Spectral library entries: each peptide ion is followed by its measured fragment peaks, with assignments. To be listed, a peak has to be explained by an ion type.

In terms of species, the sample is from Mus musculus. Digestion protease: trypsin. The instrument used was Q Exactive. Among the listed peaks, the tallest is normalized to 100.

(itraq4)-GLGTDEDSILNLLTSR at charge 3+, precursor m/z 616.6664
102.055	5	imm E
145.109	7	cleaved tag
158.092	8	y1-NH3
175.119	29	y1
200.139	11	internal LN-CO
202.131	5	b1
215.138	4	internal LT
228.134	26	internal LN
245.077	6	internal DE
245.124	11	y2-NH3
262.151	13	y2
287.219	6	a2
315.214	13	b2
341.218	17	internal ILN
346.171	10	y3-NH3
363.199	37	y3
372.237	12	b3
455.273	14	b4-H2O
458.270	4	y4-H2O
459.254	6	y4-NH3
473.284	12	b4
476.282	55	y4
570.299	5	b5-H2O
588.311	80	b5
589.366	35	y5
686.383	10	y6-NH3
689.357	4	a6
703.410	100	y6
717.354	27	b6
799.469	20	y7-NH3
814.373	4	b7-H2O
816.494	93	y7
832.381	69	b7
891.418	9	a8
901.402	82	b8-H2O
919.413	73	b8
929.576	11	y8
1004.501	7	a9
1014.486	20	b9-H2O
1032.497	16	b9
1145.578	4	b10
1259.620	5	b11
Match probability: 99%